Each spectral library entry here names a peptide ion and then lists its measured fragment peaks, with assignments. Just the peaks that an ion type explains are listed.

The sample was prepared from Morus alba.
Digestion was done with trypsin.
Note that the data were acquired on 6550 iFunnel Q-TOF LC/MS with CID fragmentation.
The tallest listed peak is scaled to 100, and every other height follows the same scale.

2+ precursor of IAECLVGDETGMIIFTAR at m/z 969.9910
BEGIN PEAKS
peak 72.08 / 54 [imm(V)]
peak 86.09 / 27 [imm(L/I)]
peak 185.13 / 30 [b2]
peak 347.20 / 19 [y3]
peak 417.18 / 70 [b4]
peak 494.27 / 39 [y4]
peak 502.27 / 46 [a5]
peak 530.27 / 59 [b5]
peak 601.34 / 21 [a6]
peak 607.36 / 41 [y5]
peak 629.33 / 58 [b6]
peak 720.43 / 28 [y6]
peak 904.94 / 26 [y17-17^2]
peak 908.51 / 37 [y8]
peak 1009.54 / 21 [y9]
peak 1138.59 / 33 [y10]
peak 1219.53 / 17 [b12]
peak 1253.61 / 21 [y11]
peak 1310.65 / 100 [y12]
peak 1409.71 / 34 [y13]
END PEAKS
Chance of being right: 99%